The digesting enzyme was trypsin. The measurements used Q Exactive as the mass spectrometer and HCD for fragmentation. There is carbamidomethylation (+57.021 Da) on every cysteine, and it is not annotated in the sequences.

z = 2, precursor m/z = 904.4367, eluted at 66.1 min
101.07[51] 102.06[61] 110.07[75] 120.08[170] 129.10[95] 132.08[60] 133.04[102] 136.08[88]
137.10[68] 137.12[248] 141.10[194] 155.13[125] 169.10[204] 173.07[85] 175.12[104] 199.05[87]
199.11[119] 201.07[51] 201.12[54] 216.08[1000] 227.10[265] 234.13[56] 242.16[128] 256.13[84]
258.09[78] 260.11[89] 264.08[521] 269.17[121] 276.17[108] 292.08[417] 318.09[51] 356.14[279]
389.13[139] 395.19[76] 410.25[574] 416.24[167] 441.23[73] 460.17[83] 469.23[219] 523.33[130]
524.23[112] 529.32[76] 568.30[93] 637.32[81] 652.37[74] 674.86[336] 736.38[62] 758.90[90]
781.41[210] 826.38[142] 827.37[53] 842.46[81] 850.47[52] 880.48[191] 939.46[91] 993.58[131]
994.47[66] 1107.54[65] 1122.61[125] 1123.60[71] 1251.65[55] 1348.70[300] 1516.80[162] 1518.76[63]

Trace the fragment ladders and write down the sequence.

With a charge of 2+, the precursor at m/z 904.4367 amounts to 1806.859 Da as a neutral molecule.

y series read C-terminus first; origin at water plus a proton (19.018):
y1 155.13: +136.11 = K(+8.01)
y2 242.16: +87.03 = S
y4 410.25: +168.09 = a gap, perhaps A + P
y5 523.33: +113.08 = L/I
y6 652.37: +129.04 = E
y7 781.41: +129.04 = E
y8 880.48: +99.07 = V
y9 993.58: +113.10 = L/I
y10 1122.61: +129.03 = E
y11 1251.65: +129.04 = E
y12 1348.70: +97.05 = P
y14 1516.80: +168.10 = a gap, perhaps A + P
MH+ exceeds the last y ion by 291.07, corresponding to a gap, perhaps C(+57.02) + M

b ladder, starting at 1.007 for a proton, read from the N-terminus:
b2 292.08: +291.07 = a gap, perhaps C(+57.02) + M
b3 389.13: +97.05 = P
b4 460.17: +71.04 = A

So far the sequence reads (291.07 Da)PAPEELVEEL(168.09 Da)SK[Label:13C(6)15N(2)], with masses in place of the unread parts. Mass does not tell L from I, so L stands for either.

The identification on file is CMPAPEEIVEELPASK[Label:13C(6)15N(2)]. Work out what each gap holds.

Gap 291.07 -> C[Carbamidomethyl]M (291.071)
Gap 168.09 -> PA (168.090)
Whole peptide: calculated 1806.862 Da, measured 1806.859.

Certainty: 0.99
Explained peaks: y1+ 155.13, y2+ 242.16, y4+ 410.25, y5+ 523.33, y6+ 652.37, y7+ 781.41, y8+ 880.48, y9+ 993.58, y10+ 1122.61, y11+ 1251.65, y12+ 1348.70, y12++ 674.86, y14+ 1516.80, y14++ 758.90, b2+ 292.08, b3+ 389.13, b4+ 460.17, y1-H2O+ 137.12, a1+ 133.04, a2+ 264.08, internal-PA-CO 141.10, internal-PA 169.10, internal-PE-CO 199.11, internal-PE 227.10, internal-PAS 256.13, internal-PEE 356.14, internal-PAPE 395.19, internal-PEEI 469.23, internal-PAPEE 524.23, internal-PEEIV 568.30, internal-PAPEEI 637.32, imm E 102.06